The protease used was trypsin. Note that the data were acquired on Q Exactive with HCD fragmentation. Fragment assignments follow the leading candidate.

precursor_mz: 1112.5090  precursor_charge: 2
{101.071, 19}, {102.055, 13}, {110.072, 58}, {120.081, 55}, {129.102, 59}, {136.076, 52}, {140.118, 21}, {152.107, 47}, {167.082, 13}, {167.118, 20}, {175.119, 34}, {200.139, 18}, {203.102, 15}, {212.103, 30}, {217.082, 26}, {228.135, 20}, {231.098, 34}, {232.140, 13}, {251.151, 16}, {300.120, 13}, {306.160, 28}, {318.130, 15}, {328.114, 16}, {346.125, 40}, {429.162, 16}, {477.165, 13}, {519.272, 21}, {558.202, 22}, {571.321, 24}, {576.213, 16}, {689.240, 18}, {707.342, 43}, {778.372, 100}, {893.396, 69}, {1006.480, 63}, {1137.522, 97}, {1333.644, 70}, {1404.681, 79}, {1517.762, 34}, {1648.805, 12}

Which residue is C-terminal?
Arginine, written R.

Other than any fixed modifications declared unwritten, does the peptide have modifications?
Yes: crotonylation on K9.

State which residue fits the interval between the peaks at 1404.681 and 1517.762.
The gap comes to 113.081. The residue that fits is leucine or isoleucine (L/I), residue mass 113.084.

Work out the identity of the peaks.
y1+ 175.119, y2+ 306.160, y4+ 519.272, y7+ 778.372, y8+ 893.396, y9+ 1006.480, y10+ 1137.522, y11+ 1333.644, y12+ 1404.681, y13+ 1517.762, y14+ 1648.805, b2+ 231.098, b3+ 318.130, b5+ 576.213, b3-H2O+ 300.120, b4-H2O+ 429.162, b5-H2O+ 558.202, b6-H2O+ 689.240, a2+ 203.102, internal ES 217.082, internal ESE-H2O 328.114, internal ESE 346.125, internal SEEM 477.165, E immonium 102.055

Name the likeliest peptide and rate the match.
  TESEEMLAK(cr)MLDAGMNVMR 0.99